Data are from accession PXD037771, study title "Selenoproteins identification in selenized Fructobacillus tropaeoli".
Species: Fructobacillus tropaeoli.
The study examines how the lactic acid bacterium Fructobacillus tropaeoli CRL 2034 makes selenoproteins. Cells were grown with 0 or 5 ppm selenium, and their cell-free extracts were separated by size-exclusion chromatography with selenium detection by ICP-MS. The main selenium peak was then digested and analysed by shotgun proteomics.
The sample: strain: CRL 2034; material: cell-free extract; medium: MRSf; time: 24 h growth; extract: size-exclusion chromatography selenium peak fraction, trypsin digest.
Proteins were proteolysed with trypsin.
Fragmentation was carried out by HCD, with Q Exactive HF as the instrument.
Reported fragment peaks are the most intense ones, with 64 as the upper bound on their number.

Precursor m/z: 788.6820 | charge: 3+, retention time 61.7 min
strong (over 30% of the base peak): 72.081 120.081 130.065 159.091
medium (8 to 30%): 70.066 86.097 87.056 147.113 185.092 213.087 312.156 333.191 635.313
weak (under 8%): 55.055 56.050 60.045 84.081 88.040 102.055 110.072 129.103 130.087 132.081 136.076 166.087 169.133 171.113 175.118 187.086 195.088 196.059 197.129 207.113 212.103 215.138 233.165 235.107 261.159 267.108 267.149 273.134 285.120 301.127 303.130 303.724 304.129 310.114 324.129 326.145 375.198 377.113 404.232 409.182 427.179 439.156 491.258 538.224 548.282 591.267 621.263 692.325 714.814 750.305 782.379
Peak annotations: 147.113: y1+ | 333.191: y2+ | 404.232: y3+ | 491.258: y4+ | 548.282: y5+ | 635.313: y6+ | 782.379: y7+ | 213.087: b2+ | 312.156: b3+ | 427.179: b4+ | 621.263: b6+ | 750.305: b7+ | 538.224: b10++ | 129.103: y1-H2O+ | 130.087: y1-NH3+ | 88.040: a1+ | 185.092: a2+ | 169.133: PV-CO internal | 195.088: GH internal | 197.129: PV internal | 207.113: SF-CO internal | 212.103: PN internal | 235.107: SF internal | 267.108: HE internal | 273.134: NW-CO internal | 301.127: NW internal | 303.130: SGSA internal | 310.114: DGH internal | 324.129: GHE internal | 326.145: PNN internal | 409.182: VDGH internal | 439.156: DGHE internal | 60.045: imm(S) | 70.066: imm(P) | 72.081: imm(V) | 84.081: imm(K-NH3) | 87.056: imm(N) | 102.055: imm(E) | 110.072: imm(H) | 120.081: imm(F) | 159.091: imm(W)
Likeliest peptide: DPVDGHEPNNWSSFFSGSAWK [99%]
Chemical formula: C107H142N28O34
Monoisotopic mass: 2363.0243 Da
Precursor error: -0.1 ppm
Intensity explained: 75%
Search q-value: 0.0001
Protein match: Alpha-glucosidase (FTRO_0010770, A0A3F3GY16)
Location: 84-104
Residues the ladder does not order: D1-P2, G5-H6, P8-N10, W11-F14